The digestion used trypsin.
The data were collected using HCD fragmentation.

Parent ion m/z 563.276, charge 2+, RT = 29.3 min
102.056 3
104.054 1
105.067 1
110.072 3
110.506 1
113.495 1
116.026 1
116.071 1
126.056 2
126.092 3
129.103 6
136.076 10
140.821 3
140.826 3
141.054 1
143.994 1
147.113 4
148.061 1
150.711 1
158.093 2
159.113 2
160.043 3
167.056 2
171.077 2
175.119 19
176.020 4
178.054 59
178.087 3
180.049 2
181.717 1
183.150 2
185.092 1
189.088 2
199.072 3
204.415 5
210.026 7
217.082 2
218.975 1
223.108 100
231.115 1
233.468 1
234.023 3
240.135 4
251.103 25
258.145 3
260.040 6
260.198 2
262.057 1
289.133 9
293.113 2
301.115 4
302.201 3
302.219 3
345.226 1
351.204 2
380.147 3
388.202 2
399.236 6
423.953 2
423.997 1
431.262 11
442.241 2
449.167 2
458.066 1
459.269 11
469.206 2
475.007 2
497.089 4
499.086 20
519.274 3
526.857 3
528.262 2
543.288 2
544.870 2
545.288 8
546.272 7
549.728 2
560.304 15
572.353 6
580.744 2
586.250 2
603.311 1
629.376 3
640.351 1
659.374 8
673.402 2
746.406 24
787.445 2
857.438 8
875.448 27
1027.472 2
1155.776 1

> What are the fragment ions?
m/z 223.108: a2+
m/z 875.448: y8+
m/z 251.103: b2+
m/z 746.406: y7+
m/z 560.304: y5+
m/z 431.262: y4+
m/z 136.076: immonium Y
m/z 857.438: y8-H2O+
m/z 659.374: y6+
m/z 129.103: y1-H2O+
m/z 147.113: y1+
m/z 301.115: int(EGN)
m/z 380.147: b3+
m/z 102.056: immonium E
m/z 199.072: int(ES-H2O)
m/z 260.198: y2+
m/z 217.082: int(ES)
m/z 293.113: int(YE)
m/z 189.088: int(ES-CO)
m/z 449.167: b4-H2O+

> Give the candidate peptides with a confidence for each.
SYESVEGNIK 99%

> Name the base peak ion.
The peak at m/z 223.108 comes from a2+, that is, the first 2 residues (SY), charge 1+, minus CO.